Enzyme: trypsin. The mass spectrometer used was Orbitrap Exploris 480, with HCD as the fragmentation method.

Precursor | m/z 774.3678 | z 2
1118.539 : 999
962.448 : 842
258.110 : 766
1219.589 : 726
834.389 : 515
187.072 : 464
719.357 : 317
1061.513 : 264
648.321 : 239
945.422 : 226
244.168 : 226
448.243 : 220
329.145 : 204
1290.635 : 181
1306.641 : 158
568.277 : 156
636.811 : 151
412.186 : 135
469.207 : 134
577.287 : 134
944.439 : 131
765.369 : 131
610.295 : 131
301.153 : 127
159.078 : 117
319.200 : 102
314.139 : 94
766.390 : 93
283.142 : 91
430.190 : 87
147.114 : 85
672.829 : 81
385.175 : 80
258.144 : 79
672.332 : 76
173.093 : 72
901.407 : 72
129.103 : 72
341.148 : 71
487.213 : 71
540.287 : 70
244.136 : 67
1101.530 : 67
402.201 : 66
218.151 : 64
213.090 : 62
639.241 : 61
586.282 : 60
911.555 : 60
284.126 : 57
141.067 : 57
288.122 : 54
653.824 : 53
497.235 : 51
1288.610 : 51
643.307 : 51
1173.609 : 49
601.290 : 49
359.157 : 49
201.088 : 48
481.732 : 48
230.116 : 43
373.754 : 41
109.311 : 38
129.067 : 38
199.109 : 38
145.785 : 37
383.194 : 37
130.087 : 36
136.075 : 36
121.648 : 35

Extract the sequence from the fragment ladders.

Converting the precursor at m/z 774.3678 (2+) to neutral mass gives 1546.721 Da.

y ions in order from the C-terminus, measured from water plus a proton (19.018):
y1 147.114: +128.096 = K
y2 218.151: +71.037 = A
y3 319.200: +101.049 = T
y4 448.243: +129.043 = E
y5 577.287: +129.044 = E
y6 648.321: +71.034 = A
y7 719.357: +71.036 = A
y8 834.389: +115.032 = D
y9 962.448: +128.059 = Q
y10 1061.513: +99.065 = V
y11 1118.539: +57.026 = G
y12 1219.589: +101.050 = T
y13 1290.635: +71.046 = A
End of the y ladder to MH+: 257.09 = possibly E + Q (order not shown)

b-ion series, N-terminus onward, starting at 1.007 (a proton):
b? 187.072: +186.065 = possibly W, or A + D, or E + G (order not shown)
b? 258.110: +71.038 = A
b? 329.145: +71.035 = A
b? 430.190: +101.045 = T
b? 487.213: +57.023 = G
b? 586.282: +99.069 = V

The steps fix (186.065 Da)AATGVQDAAEETAK, where a mass stands for residues that they leave open.

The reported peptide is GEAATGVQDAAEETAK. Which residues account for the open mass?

186.065: GE, 186.064 by calculation
Peptide mass: 1546.711 Da (calculated).

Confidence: high, 99%
Identified fragments:
ion	m/z
y1-H2O	129.103
y1-NH3	130.087
y1	147.114
a2	159.078
internal AT	173.093
b2	187.072
internal EA	201.088
y2	218.151
a3	230.116
b3	258.110
internal TGV	258.144
a4	301.153
y3	319.200
b4	329.145
a5	402.201
b5-H2O	412.186
b5	430.190
y4	448.243
b6-H2O	469.207
y9^2+	481.732
b6	487.213
b7-H2O	568.277
y5	577.287
b7	586.282
y12-H2O^2+	601.290
y12^2+	610.295
y13-H2O^2+	636.811
y6	648.321
y14-H2O^2+	672.332
y14-NH3^2+	672.829
y7	719.357
precursor-H2O^2+	765.369
y8	834.389
y9-H2O	944.439
y9-NH3	945.422
y9	962.448
y10	1061.513
y11-NH3	1101.530
y11	1118.539
y12	1219.589
y13	1290.635